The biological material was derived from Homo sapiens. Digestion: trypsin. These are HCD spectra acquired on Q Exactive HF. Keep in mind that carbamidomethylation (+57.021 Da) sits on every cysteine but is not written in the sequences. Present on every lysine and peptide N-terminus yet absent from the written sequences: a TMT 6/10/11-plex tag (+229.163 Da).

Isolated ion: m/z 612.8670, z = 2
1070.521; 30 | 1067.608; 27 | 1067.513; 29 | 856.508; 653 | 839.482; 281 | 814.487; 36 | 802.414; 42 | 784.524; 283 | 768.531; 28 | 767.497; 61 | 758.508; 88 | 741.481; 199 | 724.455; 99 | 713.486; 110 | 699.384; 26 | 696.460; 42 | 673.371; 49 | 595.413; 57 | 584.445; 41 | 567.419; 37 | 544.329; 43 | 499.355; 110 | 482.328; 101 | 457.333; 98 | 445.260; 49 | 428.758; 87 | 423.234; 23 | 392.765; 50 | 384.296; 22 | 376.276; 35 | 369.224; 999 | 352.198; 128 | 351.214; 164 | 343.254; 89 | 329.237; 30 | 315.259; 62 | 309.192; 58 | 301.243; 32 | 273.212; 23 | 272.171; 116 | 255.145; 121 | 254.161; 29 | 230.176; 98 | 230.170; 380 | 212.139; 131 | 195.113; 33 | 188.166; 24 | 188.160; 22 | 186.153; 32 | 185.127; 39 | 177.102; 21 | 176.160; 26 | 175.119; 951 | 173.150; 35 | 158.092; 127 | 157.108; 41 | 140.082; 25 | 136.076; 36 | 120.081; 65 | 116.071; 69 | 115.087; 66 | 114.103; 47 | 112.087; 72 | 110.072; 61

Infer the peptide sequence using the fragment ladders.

The 2+ precursor at m/z 612.8670 corresponds to a neutral mass of 1223.719 Da.

y series, reading in from the C-terminus, initial value water plus a proton (19.018):
y1 175.119: +156.101 = R
y2 272.171: +97.052 = P
y3 369.224: +97.053 = P
Interval from the last y ion to the full peptide (MH+): 855.50 = a gap (residues unknown)

b ions, from the N-terminus, starting at a proton (1.007):
b1 343.254: +342.247 = L/I with the terminal +229.16
b2 499.355: +156.101 = R
b4 741.481: +242.126 = a gap (could be E + L/I, in either order)
b5 856.508: +115.027 = D
From the end of the b ladder to the whole peptide (MH+, less water): 350.21 = a gap (residues unknown)

Partial sequence: LR[gap 242.126]DPPR. L stands for leucine or isoleucine, which have the same mass.

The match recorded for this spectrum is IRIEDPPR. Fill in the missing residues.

IE weighs 242.127, for the gap of 242.126.
The whole peptide comes to 1223.719 Da, against 1223.719 measured.

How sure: high, 99%
Assignments:
imm R-NH3	112.087
y1-H2O	157.108
y1-NH3	158.092
y1	175.119
int(PP)	195.113
cleaved tag	230.170
y2-H2O	254.161
y2-NH3	255.145
y2	272.171
a1	315.259
b1	343.254
y3-H2O	351.214
y3-NH3	352.198
y3	369.224
b5++	428.758
b2-NH3	482.328
b2	499.355
a3	584.445
b3-NH3	595.413
a4	713.486
b4-NH3	724.455
b4	741.481
b5-NH3	839.482
b5	856.508
Further peaks fit a co-eluting peptide: SGAVEETFR [z=2] - y3 423.234, b3 445.260, b4 544.329, b5 673.371, b6 802.414